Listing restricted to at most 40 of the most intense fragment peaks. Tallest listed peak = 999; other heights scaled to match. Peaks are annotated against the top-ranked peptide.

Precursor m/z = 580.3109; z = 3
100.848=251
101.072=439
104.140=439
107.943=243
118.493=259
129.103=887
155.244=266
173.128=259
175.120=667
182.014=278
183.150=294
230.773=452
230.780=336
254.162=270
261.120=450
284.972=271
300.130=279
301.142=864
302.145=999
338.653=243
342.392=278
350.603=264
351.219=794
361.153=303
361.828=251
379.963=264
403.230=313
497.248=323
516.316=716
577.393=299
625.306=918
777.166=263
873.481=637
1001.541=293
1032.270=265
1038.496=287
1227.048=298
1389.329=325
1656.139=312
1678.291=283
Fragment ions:
- 175.120: y1
- 403.230: y3
- 516.316: y4
- 351.219: y6(2+)
- 873.481: y8
- 1001.541: y9
- 254.162: b2
- 497.248: b4
- 625.306: b5
- 1038.496: b9
- 101.072: Imm-Q
Rank 1: RPDQQLQGDGKLIDR - confident, 99%
Modified residues: none
Chemical formula: C72H123N25O25
Error: -0.8 ppm
Matched intensity: 35%
Bond coverage: 9 of 14
Taxon: Mus musculus
Precursor neutral mass: 1737.911 Da

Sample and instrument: Sample species: Mus musculus. The digestion used trypsin. Instrument used: Q Exactive HF. These are deconvoluted peaks, so an ion of higher charge, the precursor included, can appear at its 1+ m/z.